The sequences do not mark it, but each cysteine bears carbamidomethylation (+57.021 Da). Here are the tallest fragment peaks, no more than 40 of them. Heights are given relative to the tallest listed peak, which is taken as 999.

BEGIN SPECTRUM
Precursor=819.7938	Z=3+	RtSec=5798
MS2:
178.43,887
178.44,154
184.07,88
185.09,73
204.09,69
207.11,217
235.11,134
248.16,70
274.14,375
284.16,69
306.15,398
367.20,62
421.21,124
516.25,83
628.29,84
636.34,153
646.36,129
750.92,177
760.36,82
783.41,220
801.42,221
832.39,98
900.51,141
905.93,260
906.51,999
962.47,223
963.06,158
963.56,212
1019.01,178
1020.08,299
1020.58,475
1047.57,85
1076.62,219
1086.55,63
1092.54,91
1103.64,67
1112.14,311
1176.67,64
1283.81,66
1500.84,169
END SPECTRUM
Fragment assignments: 248.16 y2 +TK, 900.51 y8, 1047.57 y9 +F, 1500.84 y13, 750.92 y13 2+, 906.51 y16 2+ +PTL, 963.06 y17 2+ +L, 1020.08 y18 2+ +N, 1076.62 y19 2+ +L, 1112.14 y20 2+ +A, 235.11 b2 +SF, 306.15 b3 +A, 646.36 b6 +LNL, 1176.67 y21-H2O 2+, 516.25 b5-NH3, 207.11 a2, 963.56 y17 2+ M+1, 1020.58 y18 2+ M+1
Proposed sequence: SFALNLPTLPEVKFPEVDVLTK (good, 90%)
Matched intensity: 54%
Protein's organism: Homo sapiens
Precursor neutral mass: 2456.360 Da
Termini: one end was not made by the enzyme
Order taken from the database: S1-F2, P7-L9, P10-K13, P15-L20, T21-K22

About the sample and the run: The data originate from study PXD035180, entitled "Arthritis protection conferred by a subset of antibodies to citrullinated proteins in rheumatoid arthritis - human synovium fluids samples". This sample is of Homo sapiens origin. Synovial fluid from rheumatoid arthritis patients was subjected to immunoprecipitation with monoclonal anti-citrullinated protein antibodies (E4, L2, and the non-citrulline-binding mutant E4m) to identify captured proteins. The protein sample was treated with trypsin for digestion. Instrument: Orbitrap Fusion Lumos; fragmentation: HCD.